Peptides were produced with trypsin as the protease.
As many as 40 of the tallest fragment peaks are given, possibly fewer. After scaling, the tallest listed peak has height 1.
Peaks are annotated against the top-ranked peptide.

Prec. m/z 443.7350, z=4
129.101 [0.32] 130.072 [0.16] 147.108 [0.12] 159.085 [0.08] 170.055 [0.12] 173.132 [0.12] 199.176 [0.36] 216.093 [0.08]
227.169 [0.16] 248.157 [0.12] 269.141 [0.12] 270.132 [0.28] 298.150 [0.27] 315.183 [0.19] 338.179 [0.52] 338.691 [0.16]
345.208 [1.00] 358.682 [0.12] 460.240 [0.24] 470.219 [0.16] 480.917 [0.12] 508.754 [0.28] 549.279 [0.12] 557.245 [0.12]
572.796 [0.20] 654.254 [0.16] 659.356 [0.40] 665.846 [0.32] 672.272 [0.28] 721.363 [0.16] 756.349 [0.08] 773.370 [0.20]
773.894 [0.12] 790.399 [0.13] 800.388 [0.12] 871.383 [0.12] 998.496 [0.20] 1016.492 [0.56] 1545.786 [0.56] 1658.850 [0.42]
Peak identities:
y1-H2O 129.10
y1 147.11
a2 199.18
SQ internal 216.09
b2 227.17
y2 248.16
WK internal 315.18
y6++ 338.18
y3 345.21
y4 460.24
KPED internal 470.22
y9++ 508.75
b9++ 549.28
y10++ 572.80
y11++ 665.85
y12-NH3++ 721.36
y13++ 773.37
y7 790.40
y9-H2O 998.50
y9 1016.49
y13 1545.79
y14 1658.85
Sequence: ILSQWKPEDSKDPTK
ID confidence: high
Mods: none; Formula: C79H126N20O26; Bonds covered: 11 of 14; Neutral mass: 1770.911 Da; Residues whose order the peaks leave open: S3-Q4, P7-E8, S10-K11